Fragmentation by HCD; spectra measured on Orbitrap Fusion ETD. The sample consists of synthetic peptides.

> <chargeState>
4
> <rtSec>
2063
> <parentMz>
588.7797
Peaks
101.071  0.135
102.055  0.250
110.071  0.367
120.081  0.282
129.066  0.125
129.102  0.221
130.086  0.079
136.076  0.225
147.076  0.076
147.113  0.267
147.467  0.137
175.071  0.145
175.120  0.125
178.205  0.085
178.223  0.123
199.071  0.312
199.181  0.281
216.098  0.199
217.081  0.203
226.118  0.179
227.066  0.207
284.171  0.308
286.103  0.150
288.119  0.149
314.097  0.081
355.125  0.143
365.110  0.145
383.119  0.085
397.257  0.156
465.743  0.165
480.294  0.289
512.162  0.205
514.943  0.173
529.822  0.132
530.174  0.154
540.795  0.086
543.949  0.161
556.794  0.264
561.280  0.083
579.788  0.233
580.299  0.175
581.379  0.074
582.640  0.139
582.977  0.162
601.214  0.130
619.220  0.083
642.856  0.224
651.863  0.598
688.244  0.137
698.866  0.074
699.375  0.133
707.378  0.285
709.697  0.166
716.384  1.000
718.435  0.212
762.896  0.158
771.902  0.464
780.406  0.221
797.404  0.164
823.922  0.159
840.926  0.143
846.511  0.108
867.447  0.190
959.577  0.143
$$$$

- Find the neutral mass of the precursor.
  2351.090 Da, calculated as (m/z − 1.00728) × 4.

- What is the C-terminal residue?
  K, that is, lysine.

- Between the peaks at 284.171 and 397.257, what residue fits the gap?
  Between the peaks lies a gap of 113.086, matching leucine or isoleucine (L/I), for which the residue mass is 113.084.

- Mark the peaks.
  147.113 y1 | 284.171 y2 | 397.257 y3 | 581.379 y5 | 718.435 y6 | 959.577 y8 | 480.294 y8++ | 529.822 y9++ | 651.863 y11++ | 716.384 y12++ | 780.406 y13++ | 823.922 y14++ | 867.447 y15++ | 619.220 b6 | 129.102 y1-H2O | 130.086 y1-NH3 | 642.856 y11-H2O++ | 707.378 y12-H2O++ | 771.902 y13-NH3++ | 227.066 b2-H2O | 314.097 b3-H2O | 530.174 b5-H2O | 601.214 b6-H2O | 688.244 b7-H2O | 102.055 a1 | 217.081 a2 | 147.076 SS-CO internal | 175.071 SS internal | 216.098 SQ internal | 288.119 SEA internal | 101.071 immonium Q | 110.071 immonium H

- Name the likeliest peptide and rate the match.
  EDSSEASSQEEDVLQHAIIHK
Estimated probability: 99%

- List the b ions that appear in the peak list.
  b6.

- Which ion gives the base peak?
  The annotation at m/z 716.384 is y12++, which stands for the last 12 residues (EEDVLQHAIIHK), charge 2+.